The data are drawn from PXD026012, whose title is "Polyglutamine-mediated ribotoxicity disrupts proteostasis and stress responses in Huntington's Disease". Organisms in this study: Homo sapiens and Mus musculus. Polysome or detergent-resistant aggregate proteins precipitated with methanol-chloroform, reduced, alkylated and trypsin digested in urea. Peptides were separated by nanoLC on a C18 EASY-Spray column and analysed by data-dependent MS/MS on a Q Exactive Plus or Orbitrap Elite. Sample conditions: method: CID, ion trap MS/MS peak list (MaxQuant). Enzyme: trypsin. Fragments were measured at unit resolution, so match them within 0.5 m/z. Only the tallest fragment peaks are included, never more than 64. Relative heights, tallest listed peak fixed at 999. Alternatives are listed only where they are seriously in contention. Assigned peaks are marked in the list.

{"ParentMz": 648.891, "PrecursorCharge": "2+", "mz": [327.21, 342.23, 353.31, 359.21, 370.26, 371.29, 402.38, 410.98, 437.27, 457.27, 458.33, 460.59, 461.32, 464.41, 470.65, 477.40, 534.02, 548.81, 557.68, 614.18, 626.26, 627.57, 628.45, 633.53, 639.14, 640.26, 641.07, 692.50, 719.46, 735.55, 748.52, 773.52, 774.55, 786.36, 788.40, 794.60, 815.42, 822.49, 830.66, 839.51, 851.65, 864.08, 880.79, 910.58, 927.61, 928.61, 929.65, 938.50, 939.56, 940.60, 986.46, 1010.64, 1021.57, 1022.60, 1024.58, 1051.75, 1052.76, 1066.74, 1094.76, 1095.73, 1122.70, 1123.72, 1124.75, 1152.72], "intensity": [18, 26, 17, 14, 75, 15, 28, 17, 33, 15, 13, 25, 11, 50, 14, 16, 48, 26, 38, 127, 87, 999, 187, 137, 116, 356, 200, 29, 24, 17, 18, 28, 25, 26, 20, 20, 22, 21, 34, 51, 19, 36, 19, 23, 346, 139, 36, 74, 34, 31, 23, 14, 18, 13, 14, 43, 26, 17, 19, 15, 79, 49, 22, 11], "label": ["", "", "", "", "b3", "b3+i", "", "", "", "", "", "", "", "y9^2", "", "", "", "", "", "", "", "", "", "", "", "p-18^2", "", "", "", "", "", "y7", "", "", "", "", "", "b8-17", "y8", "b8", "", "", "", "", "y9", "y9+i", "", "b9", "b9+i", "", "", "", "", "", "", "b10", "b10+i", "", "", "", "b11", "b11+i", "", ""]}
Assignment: (+43.01)-GIRPGLTTVLAR - likely
Measured neutral mass: 1295.767 Da